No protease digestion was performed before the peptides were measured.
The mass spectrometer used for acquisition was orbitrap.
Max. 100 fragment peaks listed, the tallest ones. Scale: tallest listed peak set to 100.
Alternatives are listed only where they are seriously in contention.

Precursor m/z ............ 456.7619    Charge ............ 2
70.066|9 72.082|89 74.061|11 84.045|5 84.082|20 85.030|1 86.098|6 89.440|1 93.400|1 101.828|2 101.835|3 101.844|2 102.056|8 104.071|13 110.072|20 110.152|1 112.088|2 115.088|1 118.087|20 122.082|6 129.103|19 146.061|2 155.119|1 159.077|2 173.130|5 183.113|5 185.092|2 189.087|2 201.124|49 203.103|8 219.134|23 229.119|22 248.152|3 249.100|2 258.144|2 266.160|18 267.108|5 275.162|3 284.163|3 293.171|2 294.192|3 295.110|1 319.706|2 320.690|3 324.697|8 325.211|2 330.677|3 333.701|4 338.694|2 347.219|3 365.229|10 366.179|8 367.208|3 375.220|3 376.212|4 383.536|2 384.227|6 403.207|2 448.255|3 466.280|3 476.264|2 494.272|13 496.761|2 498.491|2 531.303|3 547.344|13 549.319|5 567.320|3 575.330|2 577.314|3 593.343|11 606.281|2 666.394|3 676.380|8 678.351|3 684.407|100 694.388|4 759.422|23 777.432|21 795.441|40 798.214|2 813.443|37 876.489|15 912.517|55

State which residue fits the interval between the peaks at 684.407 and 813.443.
For a gap of 129.036, the match is glutamate (E), with residue mass 129.043.

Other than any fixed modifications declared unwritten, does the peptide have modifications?
Negative.

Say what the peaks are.
mz,ion
118.087,y1 +V
219.134,y2 +T
547.344,y5 +KVT
684.407,y6 +H
813.443,y7 +E
229.119,b2 +VE
366.179,b3 +H
494.272,b4 +K
593.343,b5 +V
694.388,b6 +T
795.441,b7 +T
666.394,y6-18
333.701,y6-18^2
476.264,b4-18
575.330,b5-18
676.380,b6-18
338.694,b6-18^2
777.432,b7-18
201.124,a2
466.280,a4
448.255,parent-17^2
912.517,parent
185.092,internal TT-18
203.103,internal TT
249.100,internal EH-18
266.160,internal HK
267.108,internal EH
365.229,internal HKV
72.082,immonium V
74.061,immonium T
84.045,immonium E-18
84.082,immonium K-17
102.056,immonium E
110.072,immonium H

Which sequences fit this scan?
VEHKVTTV
Match confidence: high